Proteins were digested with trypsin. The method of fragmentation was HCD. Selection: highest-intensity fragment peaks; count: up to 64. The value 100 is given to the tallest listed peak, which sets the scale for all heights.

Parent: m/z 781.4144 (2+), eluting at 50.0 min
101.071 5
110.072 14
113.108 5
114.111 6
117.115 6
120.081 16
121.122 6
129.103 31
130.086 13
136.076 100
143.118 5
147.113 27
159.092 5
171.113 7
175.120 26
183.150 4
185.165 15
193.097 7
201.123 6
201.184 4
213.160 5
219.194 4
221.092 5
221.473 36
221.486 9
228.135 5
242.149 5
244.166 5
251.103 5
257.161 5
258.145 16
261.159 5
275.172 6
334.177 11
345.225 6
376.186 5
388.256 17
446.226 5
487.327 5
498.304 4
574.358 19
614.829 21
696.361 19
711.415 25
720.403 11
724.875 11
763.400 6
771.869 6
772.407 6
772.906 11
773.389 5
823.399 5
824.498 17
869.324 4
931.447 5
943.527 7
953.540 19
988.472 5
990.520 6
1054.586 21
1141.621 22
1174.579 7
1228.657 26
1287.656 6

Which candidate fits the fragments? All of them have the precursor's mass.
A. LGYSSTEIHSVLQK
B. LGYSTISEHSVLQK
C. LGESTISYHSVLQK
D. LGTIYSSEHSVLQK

A fits best. Matched b and y ions per candidate: 19 for A, 16 for B, 12 for C and 12 for D.

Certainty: firm, 99%
Annotated peaks: 147.113 is y1, 275.172 is y2, 388.256 is y3, 487.327 is y4, 574.358 is y5, 711.415 is y6, 824.498 is y7, 953.540 is y8, 1054.586 is y9, 1141.621 is y10, 1228.657 is y11, 614.829 is y11^2, 696.361 is y12^2, 724.875 is y13^2, 171.113 is b2, 334.177 is b3, 988.472 is b9, 1174.579 is b11, 1287.656 is b12, 129.103 is y1-H2O, 130.086 is y1-NH3, 257.161 is y2-H2O, 258.145 is y2-NH3, 143.118 is a2, 772.407 is precursor-H2O^2, 772.906 is precursor-NH3^2, 185.165 is internal VL-CO, 193.097 is internal GY-CO, 213.160 is internal VL, 221.092 is internal GY, 242.149 is internal LQ, 251.103 is internal YS, 101.071 is imm. Q, 110.072 is imm. H, 136.076 is imm. Y